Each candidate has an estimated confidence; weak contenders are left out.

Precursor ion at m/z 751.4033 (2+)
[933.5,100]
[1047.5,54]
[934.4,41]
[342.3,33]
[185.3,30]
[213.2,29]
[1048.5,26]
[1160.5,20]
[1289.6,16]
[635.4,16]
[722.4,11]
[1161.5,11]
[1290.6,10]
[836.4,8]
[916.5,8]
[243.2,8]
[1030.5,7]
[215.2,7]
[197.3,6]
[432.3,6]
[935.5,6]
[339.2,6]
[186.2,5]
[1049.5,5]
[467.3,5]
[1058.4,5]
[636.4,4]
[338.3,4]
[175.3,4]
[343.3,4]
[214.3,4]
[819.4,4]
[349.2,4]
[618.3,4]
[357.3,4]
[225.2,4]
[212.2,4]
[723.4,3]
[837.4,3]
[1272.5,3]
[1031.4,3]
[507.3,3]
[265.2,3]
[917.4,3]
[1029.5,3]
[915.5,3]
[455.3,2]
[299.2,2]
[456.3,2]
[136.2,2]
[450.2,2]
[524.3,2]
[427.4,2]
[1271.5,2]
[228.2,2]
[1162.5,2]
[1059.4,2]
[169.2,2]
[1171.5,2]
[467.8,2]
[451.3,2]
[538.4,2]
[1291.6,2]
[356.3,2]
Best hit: VIEINPNSPSLYR, probability 99%
Modified residues: none
Elemental formula: C67H108N18O21
Monoisotopic mass: 1500.7936 Da
Error: -1.1 ppm
Bond coverage: 11 of 12
Precursor neutral mass: 1500.792 Da
Residues whose order the peaks leave open: V1-I2
Interpreted peaks: 136.2 imm Y, 175.3 y1, 185.3 a2, 213.2 b2, 338.3 y2, 342.3 b3, 427.4 a4, 451.3 y3, 455.3 b4, 467.3 y8 2+, 524.3 y9 2+, 538.4 y4, 618.3 y5-NH3, 635.4 y5, 636.4 y5 isotope, 722.4 y6, 723.4 y6 isotope, 819.4 y7-NH3, 836.4 y7, 837.4 y7 isotope, 915.5 y8-H2O, 916.5 y8-NH3, 917.4 y8-NH3 isotope, 933.5 y8, 934.4 y8 isotope, 1029.5 y9-H2O, 1030.5 y9-NH3, 1031.4 y9-NH3 isotope, 1047.5 y9, 1048.5 y9 isotope, 1160.5 y10, 1161.5 y10 isotope, 1289.6 y11, 1290.6 y11 isotope

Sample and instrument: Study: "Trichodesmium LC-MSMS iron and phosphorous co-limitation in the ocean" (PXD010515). Sample organism: Trichodesmium erythraeum IMS101. Sample conditions: strain: IMS101. Cleavage enzyme: trypsin. Analysis was carried out on Orbitrap Fusion. MS2 resolution: low (0.5 m/z tolerance).